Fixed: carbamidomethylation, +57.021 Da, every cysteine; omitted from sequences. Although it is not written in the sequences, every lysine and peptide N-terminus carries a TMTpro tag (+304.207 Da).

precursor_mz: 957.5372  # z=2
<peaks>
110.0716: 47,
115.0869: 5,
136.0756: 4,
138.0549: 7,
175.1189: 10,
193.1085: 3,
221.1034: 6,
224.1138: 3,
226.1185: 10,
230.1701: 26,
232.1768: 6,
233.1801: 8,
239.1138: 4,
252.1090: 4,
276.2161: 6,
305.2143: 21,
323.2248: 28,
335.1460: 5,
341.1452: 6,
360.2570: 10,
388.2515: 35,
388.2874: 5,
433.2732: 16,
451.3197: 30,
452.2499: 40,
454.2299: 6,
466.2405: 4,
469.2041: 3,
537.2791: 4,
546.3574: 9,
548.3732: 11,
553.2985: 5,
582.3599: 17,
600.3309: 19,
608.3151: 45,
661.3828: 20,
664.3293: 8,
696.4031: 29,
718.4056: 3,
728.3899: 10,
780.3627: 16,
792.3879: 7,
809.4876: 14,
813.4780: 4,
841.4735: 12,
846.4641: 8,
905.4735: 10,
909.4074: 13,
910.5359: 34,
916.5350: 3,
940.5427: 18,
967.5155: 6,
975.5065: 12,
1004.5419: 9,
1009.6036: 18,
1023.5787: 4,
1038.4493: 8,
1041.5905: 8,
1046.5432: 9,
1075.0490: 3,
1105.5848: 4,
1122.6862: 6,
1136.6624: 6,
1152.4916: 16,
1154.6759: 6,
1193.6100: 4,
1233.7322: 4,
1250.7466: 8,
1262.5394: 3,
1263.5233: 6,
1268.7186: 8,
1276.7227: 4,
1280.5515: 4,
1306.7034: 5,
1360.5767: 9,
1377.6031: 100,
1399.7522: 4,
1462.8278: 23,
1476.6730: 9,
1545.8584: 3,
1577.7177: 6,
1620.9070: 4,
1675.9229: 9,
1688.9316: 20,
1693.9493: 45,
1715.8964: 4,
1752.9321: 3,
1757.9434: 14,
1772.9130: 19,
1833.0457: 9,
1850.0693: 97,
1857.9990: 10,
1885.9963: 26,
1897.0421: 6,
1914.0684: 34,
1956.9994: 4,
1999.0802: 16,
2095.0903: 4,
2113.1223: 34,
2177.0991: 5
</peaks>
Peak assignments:
m/z 305.2143: whole tag
m/z 451.3197: y1
m/z 452.2499: b1
m/z 582.3599: y2
m/z 600.3309: b3-CH4SO
m/z 664.3293: b3
m/z 696.4031: y3
m/z 728.3899: b4-CH4SO
m/z 792.3879: b4
m/z 809.4876: y4
m/z 841.4735: b5-CH4SO
m/z 905.4735: b5
m/z 910.5359: y5
m/z 940.5427: b6-CH4SO
m/z 1004.5419: b6
m/z 1009.6036: y6
m/z 1041.5905: b7-CH4SO
m/z 1105.5848: b7
m/z 1122.6862: y7
m/z 1154.6759: b8-CH4SO
m/z 1250.7466: y8
m/z 1268.7186: b9-CH4SO
m/z 1399.7522: b10-CH4SO
m/z 1462.8278: y10
m/z 1914.0684: p
First choice: M[+15.9949]PDQLVTLNMK
Confidence in the match: 99%
Modified residues: oxidation on M1
Elemental formula: C71[13C]14H146N16[15N]4O24S2
Calculated mass: 1913.0611 Da
Mass error: -0.7 ppm
Share of listed intensity explained: 29%
Bond coverage: 9 of 10
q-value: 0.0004
Observed mass: 1913.060 Da
Residues the ladder does not order: P2-D3

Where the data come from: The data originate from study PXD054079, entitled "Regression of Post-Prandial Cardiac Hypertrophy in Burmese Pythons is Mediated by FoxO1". Sample from Python bivittatus. Experimental condition: material: heart ventricle tissue; mixed: pooled feeding timepoints (TMT multiplex). Proteolysis was carried out with trypsin. Spectra from Q Exactive HF-X. Fragment m/z values are singly charged equivalents where a charge could be assigned, and as recorded otherwise.